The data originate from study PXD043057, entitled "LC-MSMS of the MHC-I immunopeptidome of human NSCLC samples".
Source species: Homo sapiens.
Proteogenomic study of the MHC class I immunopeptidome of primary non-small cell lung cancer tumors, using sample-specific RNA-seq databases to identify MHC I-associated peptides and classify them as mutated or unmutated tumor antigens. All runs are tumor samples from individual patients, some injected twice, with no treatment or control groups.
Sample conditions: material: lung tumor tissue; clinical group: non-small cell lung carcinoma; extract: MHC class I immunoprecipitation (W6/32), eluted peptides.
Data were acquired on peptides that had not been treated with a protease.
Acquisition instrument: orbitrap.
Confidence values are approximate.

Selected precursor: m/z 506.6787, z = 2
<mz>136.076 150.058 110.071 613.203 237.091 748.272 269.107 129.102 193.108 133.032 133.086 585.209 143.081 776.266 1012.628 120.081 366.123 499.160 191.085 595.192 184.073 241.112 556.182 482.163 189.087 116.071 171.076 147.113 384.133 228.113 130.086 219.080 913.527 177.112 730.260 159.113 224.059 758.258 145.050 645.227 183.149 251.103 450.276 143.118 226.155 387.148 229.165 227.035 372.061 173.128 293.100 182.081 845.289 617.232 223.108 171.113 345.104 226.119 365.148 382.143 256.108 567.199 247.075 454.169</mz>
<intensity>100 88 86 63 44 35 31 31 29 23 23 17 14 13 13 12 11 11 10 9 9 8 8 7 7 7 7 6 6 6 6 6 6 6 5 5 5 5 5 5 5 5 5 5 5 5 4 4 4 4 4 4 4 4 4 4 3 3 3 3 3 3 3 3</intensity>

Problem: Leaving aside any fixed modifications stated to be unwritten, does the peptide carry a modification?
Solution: Negative.

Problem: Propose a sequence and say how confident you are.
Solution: HMDDGGYSM, 0.99

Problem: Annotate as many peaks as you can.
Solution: {"immonium H": 110.071, "immonium Y": 136.076, "y1": 150.058, "y2-H2O": 219.080, "int(YS-CO)": 223.108, "y2": 237.091, "a2": 241.112, "int(MD)": 247.075, "int(YS)": 251.103, "b2": 269.107, "int(DDGG)": 345.104, "int(GGYS)": 365.148, "b3-H2O": 366.123, "y3-H2O": 382.143, "b3": 384.133, "b4": 499.160, "b5": 556.182, "a6": 585.209, "b6-H2O": 595.192, "b6": 613.203, "a7": 748.272, "b7-H2O": 758.258, "b7": 776.266, "b8-H2O": 845.289}

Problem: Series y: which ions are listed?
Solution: y1 and y2.